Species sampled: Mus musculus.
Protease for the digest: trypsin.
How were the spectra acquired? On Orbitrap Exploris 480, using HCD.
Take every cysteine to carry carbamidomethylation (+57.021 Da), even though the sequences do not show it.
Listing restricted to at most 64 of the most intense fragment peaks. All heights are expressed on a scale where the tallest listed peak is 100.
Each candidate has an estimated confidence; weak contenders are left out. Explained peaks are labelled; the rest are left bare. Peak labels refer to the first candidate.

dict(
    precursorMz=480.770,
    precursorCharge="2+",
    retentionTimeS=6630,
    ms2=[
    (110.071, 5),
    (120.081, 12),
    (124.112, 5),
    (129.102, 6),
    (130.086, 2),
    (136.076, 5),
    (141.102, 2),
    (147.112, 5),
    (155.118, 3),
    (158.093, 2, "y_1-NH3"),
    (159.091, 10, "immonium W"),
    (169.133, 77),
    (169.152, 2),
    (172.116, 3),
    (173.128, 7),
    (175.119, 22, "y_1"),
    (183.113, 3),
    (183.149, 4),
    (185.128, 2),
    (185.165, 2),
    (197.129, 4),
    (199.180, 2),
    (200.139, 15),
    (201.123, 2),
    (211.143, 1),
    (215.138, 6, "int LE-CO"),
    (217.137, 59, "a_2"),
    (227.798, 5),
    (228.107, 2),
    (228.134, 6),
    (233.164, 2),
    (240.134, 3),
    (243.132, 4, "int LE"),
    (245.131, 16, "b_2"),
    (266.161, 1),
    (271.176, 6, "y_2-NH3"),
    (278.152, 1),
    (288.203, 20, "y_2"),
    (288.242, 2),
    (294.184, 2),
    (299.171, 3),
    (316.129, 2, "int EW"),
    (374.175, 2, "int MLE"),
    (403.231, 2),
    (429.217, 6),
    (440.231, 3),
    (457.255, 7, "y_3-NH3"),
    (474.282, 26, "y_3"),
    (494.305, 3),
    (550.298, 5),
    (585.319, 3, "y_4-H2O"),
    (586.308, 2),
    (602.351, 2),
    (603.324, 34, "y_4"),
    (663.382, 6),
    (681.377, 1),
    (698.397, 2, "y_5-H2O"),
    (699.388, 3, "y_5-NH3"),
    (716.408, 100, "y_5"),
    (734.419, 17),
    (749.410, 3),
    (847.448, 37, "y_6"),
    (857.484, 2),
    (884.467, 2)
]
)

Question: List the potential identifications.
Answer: LMLEWIR (near certain)
Likely also present: NLAIFDLR, charge 2, m/z 481.27; its peaks: b_2 228.134, b_3 299.171, y_3 403.231, y_4 550.298, y_5 663.382, y_6 734.419